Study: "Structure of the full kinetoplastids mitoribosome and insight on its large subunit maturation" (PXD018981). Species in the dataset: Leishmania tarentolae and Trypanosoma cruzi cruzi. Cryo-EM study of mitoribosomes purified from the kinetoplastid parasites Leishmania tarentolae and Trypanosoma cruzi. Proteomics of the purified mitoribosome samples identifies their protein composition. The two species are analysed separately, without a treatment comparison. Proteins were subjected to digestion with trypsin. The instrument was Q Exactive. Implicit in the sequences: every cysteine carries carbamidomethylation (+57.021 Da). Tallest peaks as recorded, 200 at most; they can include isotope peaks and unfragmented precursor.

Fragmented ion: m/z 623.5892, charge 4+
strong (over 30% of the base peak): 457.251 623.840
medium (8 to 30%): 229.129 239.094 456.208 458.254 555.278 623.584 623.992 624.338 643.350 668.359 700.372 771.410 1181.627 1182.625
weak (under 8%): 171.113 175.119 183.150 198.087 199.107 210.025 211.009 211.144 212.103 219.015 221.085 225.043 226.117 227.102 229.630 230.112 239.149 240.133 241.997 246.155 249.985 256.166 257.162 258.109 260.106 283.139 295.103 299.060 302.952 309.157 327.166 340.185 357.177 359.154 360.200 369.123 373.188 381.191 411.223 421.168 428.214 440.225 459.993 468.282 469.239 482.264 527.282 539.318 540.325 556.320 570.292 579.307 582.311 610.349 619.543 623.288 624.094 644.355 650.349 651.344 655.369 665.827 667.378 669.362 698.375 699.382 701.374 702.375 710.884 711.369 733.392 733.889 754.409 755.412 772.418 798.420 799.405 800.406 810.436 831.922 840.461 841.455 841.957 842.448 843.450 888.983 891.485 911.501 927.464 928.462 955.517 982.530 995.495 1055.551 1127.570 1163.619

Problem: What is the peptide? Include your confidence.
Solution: AAIPTQEVLMQKPELAAGSVPNAR, 99%

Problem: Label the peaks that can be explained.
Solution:
y1	175.119
y2	246.155
y3	360.200
y4	457.251
y4^2	229.129
y5	556.320
y6	643.350
y7	700.372
y8	771.410
y9	842.448
y12	1181.627
y13^2	655.369
y16^2	841.455
b3	256.166
b7	711.369
b8	810.436
y4-17	440.225
y12-18	1163.619
y12-18^2	582.311
y14-17^2	710.884
precursor^4	623.584
int. PT-28	171.113
int. IP-28	183.150
int. PT	199.107
int. IP	211.144
int. PN	212.103
int. PE	227.102
int. TQ	230.112
int. QK	257.162
int. QE	258.109
int. MQ	260.106
int. PNA	283.139
int. PTQ-18	309.157
int. PTQ	327.166
int. PEL	340.185
int. QEV	357.177
int. TQE	359.154
int. LMQ	373.188
int. PELA	411.223
int. PTQE	456.208
int. KPEL	468.282
int. PELAA	482.264
int. PTQEV	555.278
int. PTQEVL	668.359
y4^2 iso1	229.630
y4 iso1	458.254
y6 iso1	644.355
int. PTQEVL iso1	669.362
y7 iso1	701.374
y7 iso2	702.375
y8 iso1	772.418
y16^2 iso1	841.957
y9 iso1	843.450
y12 iso1	1182.625

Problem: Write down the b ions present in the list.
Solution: b3, b7 and b8.

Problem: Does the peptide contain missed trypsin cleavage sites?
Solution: Zero.